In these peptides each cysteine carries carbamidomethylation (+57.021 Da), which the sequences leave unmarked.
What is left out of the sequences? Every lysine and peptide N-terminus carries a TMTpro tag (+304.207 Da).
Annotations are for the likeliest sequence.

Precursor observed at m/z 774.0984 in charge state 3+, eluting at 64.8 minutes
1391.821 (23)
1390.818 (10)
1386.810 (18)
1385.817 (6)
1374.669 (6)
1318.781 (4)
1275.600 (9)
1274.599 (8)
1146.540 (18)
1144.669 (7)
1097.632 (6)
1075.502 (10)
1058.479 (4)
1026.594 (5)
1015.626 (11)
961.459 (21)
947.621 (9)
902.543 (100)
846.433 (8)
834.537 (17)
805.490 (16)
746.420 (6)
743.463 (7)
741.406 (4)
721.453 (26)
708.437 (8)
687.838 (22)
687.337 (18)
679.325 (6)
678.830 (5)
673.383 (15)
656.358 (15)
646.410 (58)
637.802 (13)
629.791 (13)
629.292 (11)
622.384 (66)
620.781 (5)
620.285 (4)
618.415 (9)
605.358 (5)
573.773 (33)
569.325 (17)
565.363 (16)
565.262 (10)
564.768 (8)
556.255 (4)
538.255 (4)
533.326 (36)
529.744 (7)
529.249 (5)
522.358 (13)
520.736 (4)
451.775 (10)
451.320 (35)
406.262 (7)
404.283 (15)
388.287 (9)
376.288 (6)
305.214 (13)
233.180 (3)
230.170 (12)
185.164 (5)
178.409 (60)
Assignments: 305.214 cleaved tag, 406.262 b1, 451.320 y1, 565.363 y2, 569.325 b2, 605.358 y3-NH3, 622.384 y3, 656.358 b3, 721.453 y4, 834.537 y5, 846.433 b4, 947.621 y6, 961.459 b5, 1058.479 b6-NH3, 1075.502 b6, 1146.540 b7, 1274.599 b8, 1275.600 b8 isotope
Peptide call: TYSW(kyn)DNAQVILVGNK
Confidence: tentative, 45%
Also possible: TYSW(kyn)DNAQVLLVGNK [tentative, 45%]
Observed mass: 2319.273 Da

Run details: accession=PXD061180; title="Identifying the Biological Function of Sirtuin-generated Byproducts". The sample analysed here came from Homo sapiens. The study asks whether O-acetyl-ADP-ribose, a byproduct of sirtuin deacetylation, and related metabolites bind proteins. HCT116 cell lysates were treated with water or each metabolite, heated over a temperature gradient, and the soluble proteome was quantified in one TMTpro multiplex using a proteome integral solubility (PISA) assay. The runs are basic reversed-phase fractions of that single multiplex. Sample conditions: strain: HCT116; material: cell lysate; extract: soluble fraction after 48-58 °C heat gradient; multiplexed treatments: water control, O-acetyl-ADP-ribose, ADP-ribose, nicotinamide, NAD, AMP (1 mM each). Protein cleavage by trypsin. Acquisition details: instrument Orbitrap Fusion Lumos, fragmentation HCD.